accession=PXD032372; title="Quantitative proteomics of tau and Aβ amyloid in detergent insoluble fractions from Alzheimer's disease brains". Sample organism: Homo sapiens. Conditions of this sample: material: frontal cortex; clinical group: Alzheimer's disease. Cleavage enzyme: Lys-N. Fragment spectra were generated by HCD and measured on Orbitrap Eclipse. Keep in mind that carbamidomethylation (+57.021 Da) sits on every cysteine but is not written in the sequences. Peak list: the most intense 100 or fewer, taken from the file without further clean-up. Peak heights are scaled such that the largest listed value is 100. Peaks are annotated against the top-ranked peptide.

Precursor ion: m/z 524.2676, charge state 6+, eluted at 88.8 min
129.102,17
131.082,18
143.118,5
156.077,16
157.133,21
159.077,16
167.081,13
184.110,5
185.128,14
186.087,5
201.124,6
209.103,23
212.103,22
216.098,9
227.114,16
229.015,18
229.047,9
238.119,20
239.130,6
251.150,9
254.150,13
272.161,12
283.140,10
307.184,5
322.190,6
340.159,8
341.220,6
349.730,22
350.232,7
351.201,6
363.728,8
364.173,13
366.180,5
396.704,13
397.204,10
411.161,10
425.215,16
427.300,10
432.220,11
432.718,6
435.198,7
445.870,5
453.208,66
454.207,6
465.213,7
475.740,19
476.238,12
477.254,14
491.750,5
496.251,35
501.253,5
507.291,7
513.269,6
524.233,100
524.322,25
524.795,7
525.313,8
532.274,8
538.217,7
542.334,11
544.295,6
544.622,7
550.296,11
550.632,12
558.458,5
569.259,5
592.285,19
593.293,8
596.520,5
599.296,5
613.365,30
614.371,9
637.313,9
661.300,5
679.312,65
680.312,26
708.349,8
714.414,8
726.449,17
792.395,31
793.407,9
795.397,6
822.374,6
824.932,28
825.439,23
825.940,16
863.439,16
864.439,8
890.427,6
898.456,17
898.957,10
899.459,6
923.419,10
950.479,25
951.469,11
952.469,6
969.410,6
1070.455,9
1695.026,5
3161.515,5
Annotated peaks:
y1+ +H 156.077
y2+ +A 227.114
y3+ +H 364.173
y4+ +L 477.254
y4++ 239.130
y5+ +D 592.285
y6+ +S 679.312
y6++ 340.159
y7+ +L 792.395
y7++ 396.704
y8+ +A 863.439
y8++ 432.220
y9+ +S 950.479
y9++ 475.740
y10++ +L 532.274
b2++ +KK 129.102
b4+ +VA 427.300
b5+ +D 542.334
b6+ +A 613.365
b6++ 307.184
b7+ +L 726.449
b7++ 363.728
b16++ 824.932
b16+++ 550.296
b17++ +M(+15.99) 898.456
b17+++ 599.296
y2-H2O+ 209.103
y6-H2O+ 661.300
int(SA-CO) 131.082
int(AL-CO) 157.133
int(SA) 159.077
int(PN-CO) 184.110
int(AL) 185.128
int(NA) 186.087
int(LS) 201.124
int(PN) 212.103
int(TN) 216.098
int(LH) 251.150
int(ALS-H2O) 254.150
int(ALS) 272.161
int(PNA) 283.140
int(SDLH) 453.208
y7++ isotope 397.204
y8++ isotope 432.718
y9++ isotope 476.238
b16+++ isotope 550.632
y5+ isotope 593.293
b6+ isotope 614.371
y6+ isotope 680.312
b16++ isotope 825.439
b16++ 2nd isotope 825.940
y8+ isotope 864.439
b17++ isotope 898.957
b17++ 2nd isotope 899.459
Match: KKVADALTNAVAHVDDM(+15.99)PNALSALSDLHAH
Reliability: 99%
Modified residues: oxidation on M17 | Formula: C134H218N40O45S | Calculated monoisotopic mass: 3139.5720 Da | Matched intensity: 63% | Bond coverage: 17 of 29 | Neutral mass: 3139.562 Da